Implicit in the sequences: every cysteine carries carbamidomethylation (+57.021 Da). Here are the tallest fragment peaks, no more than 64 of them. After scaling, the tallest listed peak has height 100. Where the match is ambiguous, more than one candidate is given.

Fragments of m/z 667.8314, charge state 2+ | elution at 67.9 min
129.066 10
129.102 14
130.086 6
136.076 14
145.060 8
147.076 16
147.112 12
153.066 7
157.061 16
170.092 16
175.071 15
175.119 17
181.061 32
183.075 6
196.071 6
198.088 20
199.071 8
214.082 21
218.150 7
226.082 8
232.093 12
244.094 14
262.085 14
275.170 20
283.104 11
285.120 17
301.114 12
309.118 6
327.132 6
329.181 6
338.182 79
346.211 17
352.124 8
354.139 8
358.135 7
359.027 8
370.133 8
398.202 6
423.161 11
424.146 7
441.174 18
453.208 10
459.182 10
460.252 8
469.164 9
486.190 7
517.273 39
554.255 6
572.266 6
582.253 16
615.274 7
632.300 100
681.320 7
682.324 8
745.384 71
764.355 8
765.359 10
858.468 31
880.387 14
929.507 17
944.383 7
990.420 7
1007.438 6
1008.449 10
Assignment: SSSGSALLN(deam)GNAGAK (prob. 0.98)
Modifications: deamidation on N9
Formula: C53H91N17O23
Calculated monoisotopic mass: 1333.6474 Da
Mass error: +0.7 ppm
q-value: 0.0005
Source protein: Nephrocystin 3-like N-terminal domain-containing protein (KXV57_000471, A0A9P8N8D5)
Location: 1933-1947
Neutral mass: 1333.648 Da
Annotated peaks: {"y(1)+": 147.112, "y(2)+": 218.150, "y(3)+": 275.170, "y(4)+": 346.211, "y(5)+": 460.252, "y(6)+": 517.273, "y(7)+": 632.300, "y(8)+": 745.384, "y(9)+": 858.468, "y(10)+": 929.507, "b(2)+": 175.071, "y(1)-H2O+": 129.102, "y(1)-NH3+": 130.086, "y(4)-NH3+": 329.181, "y(7)-NH3+": 615.274, "b(2)-H2O+": 157.061, "b(3)-H2O+": 244.094, "b(4)-H2O+": 301.114, "b(6)-H2O+": 459.182, "b(7)-H2O+": 572.266, "a(2)+": 147.076, "internal AG": 129.066, "internal SG": 145.060, "internal SSG-H2O": 214.082, "internal SSG": 232.093, "internal N(deam)GNA": 358.135}

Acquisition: Sample source (organism): Aspergillus fumigatus CEA10. Experimental condition: strain: CEA10; extract: SDS buffer extract. Proteins were proteolysed with trypsin. Spectra were acquired on Q Exactive HF.